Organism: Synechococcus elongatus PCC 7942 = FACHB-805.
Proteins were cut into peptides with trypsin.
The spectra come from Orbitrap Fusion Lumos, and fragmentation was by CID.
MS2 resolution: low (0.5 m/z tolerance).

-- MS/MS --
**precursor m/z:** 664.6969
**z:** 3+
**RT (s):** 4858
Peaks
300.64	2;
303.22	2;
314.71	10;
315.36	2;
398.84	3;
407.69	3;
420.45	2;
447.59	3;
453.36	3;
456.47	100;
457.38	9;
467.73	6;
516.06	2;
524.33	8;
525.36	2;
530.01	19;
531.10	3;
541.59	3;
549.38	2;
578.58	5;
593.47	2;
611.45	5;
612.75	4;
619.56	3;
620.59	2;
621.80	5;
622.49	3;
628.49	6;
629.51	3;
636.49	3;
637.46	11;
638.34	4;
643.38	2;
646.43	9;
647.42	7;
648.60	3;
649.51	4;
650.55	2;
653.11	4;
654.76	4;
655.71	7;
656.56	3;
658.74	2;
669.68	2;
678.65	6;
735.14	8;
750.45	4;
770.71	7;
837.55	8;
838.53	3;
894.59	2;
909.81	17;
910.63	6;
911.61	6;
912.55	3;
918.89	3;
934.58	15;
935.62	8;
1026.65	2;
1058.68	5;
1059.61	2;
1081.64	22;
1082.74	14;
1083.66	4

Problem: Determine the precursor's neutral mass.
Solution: 1991.069 Da [(m/z − 1.00728) × 3].

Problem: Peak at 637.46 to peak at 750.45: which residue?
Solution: The distance between the peaks is 112.99, which fits the residue mass of leucine or isoleucine (L/I), 113.08.

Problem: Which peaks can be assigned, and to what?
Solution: y3 = 453.36; y4 = 524.33; y5 = 637.46; y6 = 750.45; y7 = 837.55; y8 = 934.58; y9 = 1081.64; b3 = 628.49; b3++ = 314.71; b6 = 911.61; b6++ = 456.47; b7 = 1058.68; b7++ = 530.01; b11++ = 735.14; b14++ = 909.81; b3-NH3 = 611.45; b6-NH3 = 894.59; y4 isotope = 525.36; b3 isotope = 629.51; y5 isotope = 638.34; y7 isotope = 838.53; b6 isotope = 912.55; y8 isotope = 935.62; b7 isotope = 1059.61; y9 isotope = 1082.74

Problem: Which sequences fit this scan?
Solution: [TMT6plex]-RLEPADFPSLLAYDR
Confidence: 99%

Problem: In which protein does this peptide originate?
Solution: N-acetyltransferase domain-containing protein (Synpcc7942_2115, Q31LC4), residues 145 to 159.

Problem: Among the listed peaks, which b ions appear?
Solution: b3, b6, b7, b11 and b14.

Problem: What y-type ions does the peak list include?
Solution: y3, y4, y5, y6, y7, y8 and y9.

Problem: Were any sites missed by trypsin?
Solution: The sequence shows 1: after R1.